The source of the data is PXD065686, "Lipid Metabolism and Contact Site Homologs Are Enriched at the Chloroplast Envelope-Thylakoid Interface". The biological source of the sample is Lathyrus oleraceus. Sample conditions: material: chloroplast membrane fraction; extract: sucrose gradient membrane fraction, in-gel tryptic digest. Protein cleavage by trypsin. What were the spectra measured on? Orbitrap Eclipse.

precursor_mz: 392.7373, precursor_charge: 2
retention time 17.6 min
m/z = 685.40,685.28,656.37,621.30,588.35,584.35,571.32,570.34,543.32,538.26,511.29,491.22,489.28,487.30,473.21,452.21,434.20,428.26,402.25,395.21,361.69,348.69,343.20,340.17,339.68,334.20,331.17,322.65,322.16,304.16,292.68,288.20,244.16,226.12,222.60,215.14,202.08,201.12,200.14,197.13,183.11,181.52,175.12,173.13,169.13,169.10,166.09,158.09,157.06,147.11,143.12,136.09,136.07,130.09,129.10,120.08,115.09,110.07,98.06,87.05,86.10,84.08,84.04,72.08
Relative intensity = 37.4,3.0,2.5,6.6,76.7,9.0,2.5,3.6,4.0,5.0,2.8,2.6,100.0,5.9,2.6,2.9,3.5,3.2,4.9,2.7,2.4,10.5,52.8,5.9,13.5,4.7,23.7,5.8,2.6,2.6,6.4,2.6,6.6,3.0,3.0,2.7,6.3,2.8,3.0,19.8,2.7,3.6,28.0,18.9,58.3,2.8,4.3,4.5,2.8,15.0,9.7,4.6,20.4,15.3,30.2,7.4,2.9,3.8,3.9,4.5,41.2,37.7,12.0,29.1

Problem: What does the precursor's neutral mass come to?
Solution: In daltons, 783.460, from (m/z − 1.00728) × 2.

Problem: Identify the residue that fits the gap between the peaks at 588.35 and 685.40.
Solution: The separation is 97.05, consistent with proline (P) at residue mass 97.05.

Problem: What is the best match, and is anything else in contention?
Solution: VPVSNIR
Confidence: confident
Close rivals: n/a

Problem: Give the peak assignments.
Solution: immonium V 72.08, immonium L/I 86.10, immonium N 87.05, y1-NH3 158.09, a2 169.13, y1 175.12, b2 197.13, internal SN 202.08, y2 288.20, y6-H2O++ 334.20, y6++ 343.20, y3 402.25, y4 489.28, internal PVSNI 511.29, y5-H2O 570.34, y5-NH3 571.32, y5 588.35, y6 685.40

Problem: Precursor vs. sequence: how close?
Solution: Taking 392.7374 as the calculated m/z, the error equals -0.3 ppm.

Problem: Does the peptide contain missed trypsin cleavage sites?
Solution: No missed sites.